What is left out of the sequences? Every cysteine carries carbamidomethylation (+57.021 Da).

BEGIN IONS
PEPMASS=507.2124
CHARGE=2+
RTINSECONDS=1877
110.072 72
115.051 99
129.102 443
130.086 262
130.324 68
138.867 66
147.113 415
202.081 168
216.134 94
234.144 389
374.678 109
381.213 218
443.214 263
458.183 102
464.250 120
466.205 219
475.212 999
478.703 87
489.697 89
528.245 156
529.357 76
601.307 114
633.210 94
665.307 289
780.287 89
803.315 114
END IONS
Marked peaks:
147.113  y1 +K
234.144  y2 +S
381.213  y3 +F
528.245  y4 +M(ox)
665.307  y5 +H
478.703  y8^2+ +GSM(ox)
115.051  b2 +GG
202.081  b3 +S
633.210  b6 +M(ox)HM(ox)
780.287  b7 +F
129.102  y1-H2O
130.086  y1-NH3
216.134  y2-H2O
464.250  y4-CH4SO
601.307  y5-CH4SO
803.315  b8-CH4SO
475.212  parent-CH4SO^2+
110.072  imm(H)
Candidate: GGSM(ox)HM(ox)FSK
Confidence: 0.99
Chemical formula: C41H64N12O14S2; Explained intensity: 81%; Observed mass: 1012.410 Da; Order taken from the database: none

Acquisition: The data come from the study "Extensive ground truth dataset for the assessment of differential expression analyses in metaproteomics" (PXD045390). Protein cleavage by trypsin. Instrument: Orbitrap Exploris 480 (fragmentation by HCD).